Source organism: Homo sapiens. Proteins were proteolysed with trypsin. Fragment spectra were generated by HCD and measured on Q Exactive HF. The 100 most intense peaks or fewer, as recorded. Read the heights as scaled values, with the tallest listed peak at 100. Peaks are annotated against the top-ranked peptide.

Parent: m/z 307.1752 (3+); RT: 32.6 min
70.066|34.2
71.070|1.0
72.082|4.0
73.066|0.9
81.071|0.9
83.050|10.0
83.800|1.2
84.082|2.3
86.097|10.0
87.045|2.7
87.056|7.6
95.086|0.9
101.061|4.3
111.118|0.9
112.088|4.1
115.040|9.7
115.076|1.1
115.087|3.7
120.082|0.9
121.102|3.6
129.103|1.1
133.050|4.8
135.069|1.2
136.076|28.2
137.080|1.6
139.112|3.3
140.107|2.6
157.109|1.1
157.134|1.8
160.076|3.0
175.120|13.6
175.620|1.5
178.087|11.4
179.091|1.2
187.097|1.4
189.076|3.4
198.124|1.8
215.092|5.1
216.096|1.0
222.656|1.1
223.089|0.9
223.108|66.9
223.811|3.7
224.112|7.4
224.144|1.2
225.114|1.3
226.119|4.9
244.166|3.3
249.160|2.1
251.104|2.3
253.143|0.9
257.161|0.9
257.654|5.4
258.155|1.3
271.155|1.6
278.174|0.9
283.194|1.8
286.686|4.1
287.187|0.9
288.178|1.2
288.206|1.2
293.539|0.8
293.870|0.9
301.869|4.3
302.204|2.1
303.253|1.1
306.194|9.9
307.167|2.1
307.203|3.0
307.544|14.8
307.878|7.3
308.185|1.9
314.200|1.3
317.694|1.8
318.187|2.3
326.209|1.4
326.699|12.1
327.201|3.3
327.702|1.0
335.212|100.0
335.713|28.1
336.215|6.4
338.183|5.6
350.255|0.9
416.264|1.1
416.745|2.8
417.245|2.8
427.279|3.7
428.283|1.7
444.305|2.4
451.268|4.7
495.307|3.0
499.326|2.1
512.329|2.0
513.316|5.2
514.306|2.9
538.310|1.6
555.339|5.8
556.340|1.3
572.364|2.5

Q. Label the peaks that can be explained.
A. y1 at 175.120; y3 at 444.305; y3 2+ at 222.656; y4 at 572.364; y4 2+ at 286.686; y5 2+ at 335.212; y5 3+ at 223.811; y6 2+ at 416.745; b2 at 251.104; y1-H2O at 157.109; y3-NH3 at 427.279; y4-NH3 at 555.339; y4-NH3 2+ at 278.174; y5-NH3 2+ at 326.699; a2 at 223.108; internal-PQ-CO at 198.124; internal-PQ at 226.119; internal-PQLR at 495.307; P immonium at 70.066; L/I immonium at 86.097; R-NH3 immonium at 112.088; Y immonium at 136.076; P immonium isotope at 71.070; Y immonium isotope at 137.080; a2 isotope at 224.112; y5 3+ isotope at 224.144; a2 2nd isotope at 225.114; y4 2+ isotope at 287.187; y5-NH3 2+ isotope at 327.201; y5-NH3 2+ 2nd isotope at 327.702; y5 2+ isotope at 335.713; y5 2+ 2nd isotope at 336.215; y6 2+ isotope at 417.245; y3-NH3 isotope at 428.283; y4-NH3 isotope at 556.340

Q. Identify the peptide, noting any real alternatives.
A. SYPQLRR - 98%